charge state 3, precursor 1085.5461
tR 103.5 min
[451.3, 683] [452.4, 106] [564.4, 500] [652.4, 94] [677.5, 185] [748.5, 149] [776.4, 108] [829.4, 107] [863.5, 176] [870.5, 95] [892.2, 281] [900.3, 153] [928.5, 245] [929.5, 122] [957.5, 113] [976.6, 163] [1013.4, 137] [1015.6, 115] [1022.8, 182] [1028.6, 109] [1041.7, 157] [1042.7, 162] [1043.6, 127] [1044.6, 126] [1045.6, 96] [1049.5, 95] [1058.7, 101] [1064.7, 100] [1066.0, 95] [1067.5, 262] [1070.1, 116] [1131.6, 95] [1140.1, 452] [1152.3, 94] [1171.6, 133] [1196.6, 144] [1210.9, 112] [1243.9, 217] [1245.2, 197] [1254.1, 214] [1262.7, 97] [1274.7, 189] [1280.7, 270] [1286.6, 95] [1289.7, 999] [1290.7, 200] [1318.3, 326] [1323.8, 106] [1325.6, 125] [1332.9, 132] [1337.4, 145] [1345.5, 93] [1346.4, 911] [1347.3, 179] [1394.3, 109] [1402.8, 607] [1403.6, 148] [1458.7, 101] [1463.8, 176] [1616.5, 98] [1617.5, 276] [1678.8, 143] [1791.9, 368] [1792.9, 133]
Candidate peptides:
- [TMTpro]-AFELYDQDGN[Deamidated]GYIDENELDALLK[TMTpro], probability 0.95
PTMs: a TMTpro tag on the N-terminus, deamidation on N10 and a TMTpro tag on K23; Elemental formula: C133[13C]14H222N28[15N]4O50; Error: +0.0 ppm; Matched intensity: 60%; Backbone bonds with an ion: 14 of 22; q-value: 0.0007; Source protein: Calbindin (CALB1, P05937); Position in protein: 194-216; Measured neutral mass: 3253.616 Da; Order not shown by the fragments: A1-E3, L4-Y5, D6-Q7, G9-N10, D14-E17
Annotation: 451.3 y1 +K[TMTpro], 564.4 y2 +L, 677.5 y3 +L, 748.5 y4 +A, 863.5 y5 +D, 976.6 y6 +L, 1463.8 y10, 870.5 y12^2 +YI, 1042.7 y16^2, 652.4 b3 +[TMTpro]-AFE, 928.5 b5 +LY, 1171.6 b7 +DQ, 1286.6 b8 +D, 1458.7 b10 +GN[Deamidated], 1678.8 b12 +GY, 1791.9 b13 +I, 1140.1 b17^2, 1196.6 b18^2 +L, 1254.1 b19^2 +D, 1289.7 b20^2 +A, 1346.4 b21^2 +L, 1402.8 b22^2 +L, 1325.6 b9-18, 1245.2 b19-18^2, 1280.7 b20-18^2, 452.4 y1 iso1, 929.5 b5 iso1, 1792.9 b13 iso1

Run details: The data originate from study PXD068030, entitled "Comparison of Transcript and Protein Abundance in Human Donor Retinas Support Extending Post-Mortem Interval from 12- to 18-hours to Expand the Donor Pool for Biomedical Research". This one is from Homo sapiens. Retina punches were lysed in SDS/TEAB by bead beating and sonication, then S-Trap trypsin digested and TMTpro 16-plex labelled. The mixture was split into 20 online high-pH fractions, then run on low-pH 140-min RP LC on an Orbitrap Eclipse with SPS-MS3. Sample conditions: material: retina (macular punch inferior to fovea); mixed in multiplex: post-mortem interval 12 h and 18 h, 7 donors; fraction: high pH fraction 23% acetonitrile. The proteins were cleaved with trypsin. The peptide ions were fragmented by CID; the mass spectrometer was Orbitrap Eclipse. MS2 resolution: low (0.5 m/z tolerance).